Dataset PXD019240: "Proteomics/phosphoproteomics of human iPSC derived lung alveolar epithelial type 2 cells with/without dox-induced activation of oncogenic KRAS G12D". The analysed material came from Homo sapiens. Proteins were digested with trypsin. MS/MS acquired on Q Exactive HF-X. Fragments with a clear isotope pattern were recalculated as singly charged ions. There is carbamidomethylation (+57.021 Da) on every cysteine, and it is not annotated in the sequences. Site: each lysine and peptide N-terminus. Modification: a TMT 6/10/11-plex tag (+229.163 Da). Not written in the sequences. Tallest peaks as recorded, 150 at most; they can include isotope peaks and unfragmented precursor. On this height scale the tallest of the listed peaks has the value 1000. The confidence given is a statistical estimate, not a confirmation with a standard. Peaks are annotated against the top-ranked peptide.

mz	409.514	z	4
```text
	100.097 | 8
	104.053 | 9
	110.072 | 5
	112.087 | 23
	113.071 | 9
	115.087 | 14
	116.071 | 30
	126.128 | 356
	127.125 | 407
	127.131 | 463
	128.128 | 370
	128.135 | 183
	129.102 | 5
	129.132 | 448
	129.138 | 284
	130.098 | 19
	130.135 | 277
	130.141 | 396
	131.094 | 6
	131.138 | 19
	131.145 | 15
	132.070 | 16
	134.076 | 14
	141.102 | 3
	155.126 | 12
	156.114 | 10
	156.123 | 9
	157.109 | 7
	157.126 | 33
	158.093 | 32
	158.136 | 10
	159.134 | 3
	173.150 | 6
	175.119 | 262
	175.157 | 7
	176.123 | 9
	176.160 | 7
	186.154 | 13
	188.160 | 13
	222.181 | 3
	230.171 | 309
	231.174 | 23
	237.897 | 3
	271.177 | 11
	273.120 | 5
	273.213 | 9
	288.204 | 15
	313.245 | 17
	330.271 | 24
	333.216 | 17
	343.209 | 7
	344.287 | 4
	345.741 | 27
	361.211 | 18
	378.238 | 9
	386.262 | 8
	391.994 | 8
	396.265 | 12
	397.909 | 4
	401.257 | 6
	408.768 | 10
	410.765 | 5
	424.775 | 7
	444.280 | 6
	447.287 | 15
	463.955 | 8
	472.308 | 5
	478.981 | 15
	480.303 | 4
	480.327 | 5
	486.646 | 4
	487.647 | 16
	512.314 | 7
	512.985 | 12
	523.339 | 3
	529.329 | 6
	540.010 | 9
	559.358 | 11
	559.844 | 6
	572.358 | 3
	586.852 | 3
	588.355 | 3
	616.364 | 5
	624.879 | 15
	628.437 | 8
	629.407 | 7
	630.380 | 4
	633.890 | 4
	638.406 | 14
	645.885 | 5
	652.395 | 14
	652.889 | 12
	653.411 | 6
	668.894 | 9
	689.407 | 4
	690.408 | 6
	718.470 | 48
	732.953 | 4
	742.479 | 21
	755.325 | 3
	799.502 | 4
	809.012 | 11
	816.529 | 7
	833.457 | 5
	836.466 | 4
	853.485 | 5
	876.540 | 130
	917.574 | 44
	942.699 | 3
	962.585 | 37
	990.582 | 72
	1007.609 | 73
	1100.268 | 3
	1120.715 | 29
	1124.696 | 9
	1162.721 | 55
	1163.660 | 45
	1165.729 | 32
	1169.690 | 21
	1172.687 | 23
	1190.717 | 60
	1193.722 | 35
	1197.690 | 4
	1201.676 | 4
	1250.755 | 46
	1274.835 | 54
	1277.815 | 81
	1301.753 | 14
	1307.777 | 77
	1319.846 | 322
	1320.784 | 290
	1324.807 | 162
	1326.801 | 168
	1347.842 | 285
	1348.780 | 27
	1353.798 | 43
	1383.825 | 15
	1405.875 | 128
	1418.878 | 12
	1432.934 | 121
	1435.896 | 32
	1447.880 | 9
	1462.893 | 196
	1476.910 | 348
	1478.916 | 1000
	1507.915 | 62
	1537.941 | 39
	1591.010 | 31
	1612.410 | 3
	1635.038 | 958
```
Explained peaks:
175.119  y1+ +R
288.204  y2+ +I
816.529  y5+ +GNK
917.574  y6+ +T
1274.835  y7+ +K
361.211  b1+ +M
718.470  b2+ +K
876.540  b4+ +TG
990.582  b5+ +N
1347.842  b6+ +K
487.647  b7+++ +I
157.109  y1-H2O+
158.093  y1-NH3+
271.177  y2-NH3+
628.437  y3-NH3+
742.479  y4-NH3+
799.502  y5-NH3+
629.407  y7-NH3++
401.257  b3-H2O++
333.216  a1+
962.585  a5+
1319.846  a6+
1635.038  precursor+
104.053  immonium M
112.087  immonium R-NH3
230.171  intact tag
126.128  reporter
127.125  reporter
127.131  reporter
128.128  reporter
128.135  reporter
129.132  reporter
129.138  reporter
130.135  reporter
130.141  reporter
131.138  reporter
131.145  reporter
176.123  y1+ 13C
231.174  intact tag 13C
Assignment: MKTGNKIR
Probability: 99%
Mods: only the fixed ones
Formula: C63[13C]12H134N17[15N]3O17S
Cleavages seen: 7 of 7
Precursor neutral mass: 1634.027 Da